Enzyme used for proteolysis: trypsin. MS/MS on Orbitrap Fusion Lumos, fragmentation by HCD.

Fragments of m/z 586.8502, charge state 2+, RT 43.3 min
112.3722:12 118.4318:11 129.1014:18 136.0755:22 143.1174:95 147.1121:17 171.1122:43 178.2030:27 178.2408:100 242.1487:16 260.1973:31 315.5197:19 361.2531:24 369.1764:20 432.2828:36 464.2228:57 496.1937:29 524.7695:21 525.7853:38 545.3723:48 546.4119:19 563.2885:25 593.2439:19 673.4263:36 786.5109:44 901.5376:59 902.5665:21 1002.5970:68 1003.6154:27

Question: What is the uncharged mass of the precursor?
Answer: 1171.686 Da, which is the difference m/z − 1.00728 multiplied by 2.

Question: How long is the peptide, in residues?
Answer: Residues: 11.

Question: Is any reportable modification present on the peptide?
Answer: No, none to report.

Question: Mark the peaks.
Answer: 147.1121 y1+ +K | 260.1973 y2+ +L | 432.2828 y4+ +AT | 545.3723 y5+ +I | 673.4263 y6+ +Q | 786.5109 y7+ +L | 901.5376 y8+ +D | 171.1122 b2+ +GL | 129.1014 y1-H2O+ | 369.1764 b4-H2O+ | 143.1174 a2+ | 242.1487 int. LQ

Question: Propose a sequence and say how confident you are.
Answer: GLTDLQIATLK (high)

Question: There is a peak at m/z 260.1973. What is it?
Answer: At m/z 260.1973 the ion is y2+, which denotes the last 2 residues (LK), charge 1+.